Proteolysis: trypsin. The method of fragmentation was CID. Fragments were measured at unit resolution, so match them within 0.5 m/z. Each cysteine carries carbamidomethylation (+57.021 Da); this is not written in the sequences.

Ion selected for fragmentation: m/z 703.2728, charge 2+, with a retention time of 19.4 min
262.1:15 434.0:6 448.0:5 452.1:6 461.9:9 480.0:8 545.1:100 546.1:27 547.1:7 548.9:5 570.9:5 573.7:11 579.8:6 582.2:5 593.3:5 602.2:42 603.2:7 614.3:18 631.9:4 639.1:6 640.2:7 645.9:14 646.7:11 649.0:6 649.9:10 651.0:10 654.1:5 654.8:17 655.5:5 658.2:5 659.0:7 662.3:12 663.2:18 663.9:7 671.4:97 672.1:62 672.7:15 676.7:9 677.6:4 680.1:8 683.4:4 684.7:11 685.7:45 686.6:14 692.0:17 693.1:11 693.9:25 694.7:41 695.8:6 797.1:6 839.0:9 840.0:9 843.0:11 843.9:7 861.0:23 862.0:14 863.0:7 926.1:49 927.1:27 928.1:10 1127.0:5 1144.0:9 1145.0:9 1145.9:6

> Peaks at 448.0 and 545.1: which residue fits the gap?
Observed difference: 97.1. Matching residue: proline (P). Residue mass: 97.1.

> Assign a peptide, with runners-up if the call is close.
SDGGYSM[Oxidation]M[Oxidation]PGESR
Match probability: 0.99
Lower-ranked matches: none found

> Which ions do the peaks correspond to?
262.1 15 y2
434.0 6 ?
448.0 5 y4
452.1 6 a5
461.9 9 b5-H2O
480.0 8 b5
545.1 100 y5
546.1 27 y5 13C
547.1 7 ?
548.9 5 b6-H2O
570.9 5 ?
573.7 11 y10(2+)
579.8 6 ?
582.2 5 ?
593.3 5 ?
602.2 42 y11(2+)
603.2 7 ?
614.3 18 ?
631.9 4 ?
639.1 6 ?
640.2 7 ?
645.9 14 ?
646.7 11 ?
649.0 6 ?
649.9 10 ?
651.0 10 ?
654.1 5 ?
654.8 17 ?
655.5 5 ?
658.2 5 ?
659.0 7 ?
662.3 12 ?
663.2 18 ?
663.9 7 ?
671.4 97 ?
672.1 62 ?
672.7 15 ?
676.7 9 ?
677.6 4 ?
680.1 8 ?
683.4 4 ?
684.7 11 ?
685.7 45 ?
686.6 14 ?
692.0 17 y6
693.1 11 ?
693.9 25 parent-H2O(2+)
694.7 41 ?
695.8 6 ?
797.1 6 ?
839.0 9 y7
840.0 9 ?
843.0 11 b8-H2O
843.9 7 b8-H2O 13C
861.0 23 b8
862.0 14 b8 13C
863.0 7 ?
926.1 49 y8
927.1 27 y8 13C
928.1 10 ?
1127.0 5 ?
1144.0 9 b11
1145.0 9 ?
1145.9 6 ?

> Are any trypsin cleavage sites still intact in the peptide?
There are none.

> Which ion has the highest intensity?
The peak at m/z 545.1 is the ion y5, which here means the last 5 residues (PGESR), charge 1+.

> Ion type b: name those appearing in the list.
b5, b8 and b11.

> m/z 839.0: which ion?
The signal at m/z 839.0 corresponds to y7, namely the last 7 residues (MMPGESR), charge 1+.